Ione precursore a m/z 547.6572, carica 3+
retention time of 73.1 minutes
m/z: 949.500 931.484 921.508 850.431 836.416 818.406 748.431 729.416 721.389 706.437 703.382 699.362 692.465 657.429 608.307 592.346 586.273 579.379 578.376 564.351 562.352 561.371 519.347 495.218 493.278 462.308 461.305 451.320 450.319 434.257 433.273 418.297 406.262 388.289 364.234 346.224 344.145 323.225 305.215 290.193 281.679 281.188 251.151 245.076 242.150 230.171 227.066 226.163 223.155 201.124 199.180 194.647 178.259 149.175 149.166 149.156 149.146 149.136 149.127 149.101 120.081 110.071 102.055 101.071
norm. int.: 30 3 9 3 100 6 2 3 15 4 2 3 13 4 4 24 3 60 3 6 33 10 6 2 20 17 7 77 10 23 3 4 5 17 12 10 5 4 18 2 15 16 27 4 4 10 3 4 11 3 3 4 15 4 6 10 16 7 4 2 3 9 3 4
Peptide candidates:
1) HLLEVEDLLQK(+304.21): 99%
Monoisotopic mass: 1639.9470 Da; Backbone bonds with an ion: 9 of 10; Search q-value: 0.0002; Taxon: Mus musculus
Fragment assignments:
y1	451.320
y1(2+)	226.163
y2	579.379
y2(2+)	290.193
y3	692.465
b2	251.151
b3	364.234
b4	493.278
b5	592.346
b6	721.389
b7	836.416
b8	949.500
y2-H2O	561.371
y2-NH3	562.352
y2-NH3(2+)	281.679
b3-H2O	346.224
b6-H2O	703.382
b7-H2O	818.406
b8-H2O	931.484
a2	223.155
a5	564.351
a8	921.508
internal ED-H2O	227.066
internal LQ	242.150
internal ED	245.076
internal VED	344.145
imm(Q)	101.071
imm(E)	102.055
imm(H)	110.071
intact tag	305.215

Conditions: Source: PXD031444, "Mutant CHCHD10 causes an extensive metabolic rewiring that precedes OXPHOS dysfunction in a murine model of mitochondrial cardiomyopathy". Taxonomy: Mus musculus. Conditions of this sample: material: heart. Digestion was done with trypsin. Acquisition: HCD on Orbitrap Fusion Lumos.